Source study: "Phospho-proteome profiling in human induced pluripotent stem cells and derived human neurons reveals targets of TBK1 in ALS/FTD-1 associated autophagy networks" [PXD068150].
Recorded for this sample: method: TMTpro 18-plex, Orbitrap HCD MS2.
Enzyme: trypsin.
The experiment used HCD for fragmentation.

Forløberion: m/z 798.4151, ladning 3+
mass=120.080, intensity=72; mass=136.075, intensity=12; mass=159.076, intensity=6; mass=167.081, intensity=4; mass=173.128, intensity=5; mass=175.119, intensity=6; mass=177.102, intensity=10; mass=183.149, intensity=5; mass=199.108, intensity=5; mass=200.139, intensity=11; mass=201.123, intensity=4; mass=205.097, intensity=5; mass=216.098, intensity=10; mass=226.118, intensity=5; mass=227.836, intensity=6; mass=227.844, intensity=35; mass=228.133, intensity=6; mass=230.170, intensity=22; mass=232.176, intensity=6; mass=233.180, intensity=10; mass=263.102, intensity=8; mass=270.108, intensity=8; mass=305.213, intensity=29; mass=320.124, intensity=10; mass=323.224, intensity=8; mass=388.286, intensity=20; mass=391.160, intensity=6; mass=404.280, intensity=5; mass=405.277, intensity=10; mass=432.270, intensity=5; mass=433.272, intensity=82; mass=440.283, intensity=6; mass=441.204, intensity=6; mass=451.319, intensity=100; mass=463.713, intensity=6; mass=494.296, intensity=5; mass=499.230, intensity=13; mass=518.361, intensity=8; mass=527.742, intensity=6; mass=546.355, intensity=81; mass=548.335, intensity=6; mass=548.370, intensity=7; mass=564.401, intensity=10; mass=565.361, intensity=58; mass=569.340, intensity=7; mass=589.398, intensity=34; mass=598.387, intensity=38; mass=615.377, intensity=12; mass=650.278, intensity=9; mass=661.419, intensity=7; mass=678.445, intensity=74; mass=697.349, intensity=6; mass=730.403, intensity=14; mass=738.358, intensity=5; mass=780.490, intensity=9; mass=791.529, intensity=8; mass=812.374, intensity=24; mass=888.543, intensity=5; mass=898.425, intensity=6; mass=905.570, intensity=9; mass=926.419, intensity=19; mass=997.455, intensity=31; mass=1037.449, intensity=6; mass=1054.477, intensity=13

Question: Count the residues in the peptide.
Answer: Peptide length = 16 residues.

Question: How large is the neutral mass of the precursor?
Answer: M = (m/z − 1.00728) × 3 = 2392.223 Da.

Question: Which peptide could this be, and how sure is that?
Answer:
- (tmtpro)-QLC(triox)DNAGFDATNILNK(tmtpro) | 0.90

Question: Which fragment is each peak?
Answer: y1 (451.32) | y2 (565.36) | y3 (678.45) | y4 (791.53) | y5 (905.57) | b1 (433.27) | b2 (546.36) | b3 (697.35) | b4 (812.37) | b5 (926.42) | b6 (997.46) | b7 (1054.48) | y2-NH3 (548.34) | y3-NH3 (661.42) | y5-NH3 (888.54) | b7-NH3 (1037.45) | a1 (405.28) | a2 (518.36) | a5 (898.43) | int(GF-CO) (177.10) | int(NI-CO) (200.14) | int(GF) (205.10) | int(TN) (216.10) | int(NI) (228.13) | int(FD) (263.10) | int(GFD) (320.12) | int(AGFD) (391.16) | Imm-F (120.08) | cleaved tag (305.21)

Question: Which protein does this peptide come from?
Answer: T-complex protein 1 subunit eta (CCT7, Q99832), residues 448 to 463.

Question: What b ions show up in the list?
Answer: b1, b2, b3, b4, b5, b6 and b7.